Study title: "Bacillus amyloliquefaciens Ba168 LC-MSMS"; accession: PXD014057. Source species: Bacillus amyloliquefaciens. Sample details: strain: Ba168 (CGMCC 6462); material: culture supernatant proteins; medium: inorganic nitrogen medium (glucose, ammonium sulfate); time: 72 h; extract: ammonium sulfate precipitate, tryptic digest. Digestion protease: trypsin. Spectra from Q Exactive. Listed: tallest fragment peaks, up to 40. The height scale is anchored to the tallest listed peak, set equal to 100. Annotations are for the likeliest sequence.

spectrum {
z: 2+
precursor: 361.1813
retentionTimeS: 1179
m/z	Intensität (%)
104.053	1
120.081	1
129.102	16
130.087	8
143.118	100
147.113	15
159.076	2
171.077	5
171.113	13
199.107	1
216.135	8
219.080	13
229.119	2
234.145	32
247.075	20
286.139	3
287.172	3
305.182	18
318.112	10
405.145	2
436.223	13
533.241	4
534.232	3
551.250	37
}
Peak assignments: 147.113 [y1]; 234.145 [y2]; 305.182 [y3]; 436.223 [y4]; 551.250 [y5]; 171.113 [b2]; 286.139 [b3]; 129.102 [y1-H2O]; 130.087 [y1-NH3]; 216.135 [y2-H2O]; 287.172 [y3-H2O]; 533.241 [y5-H2O]; 143.118 [a2]; 159.076 [int(AS)]; 219.080 [int(DM-CO)]; 229.119 [int(LD)]; 247.075 [int(DM)]; 318.112 [int(DMA)]; 405.145 [int(DMAS)]; 104.053 [imm(M)]
Leading candidate: GLDMASK (0.99)
PTMs: none
Chemical formula: C29H52N8O11S
Monoisotopic mass: 720.3476 Da
Precursor mass error: +0.6 ppm
Cleavages seen: 5 of 6
Residues the ladder does not order: G1-L2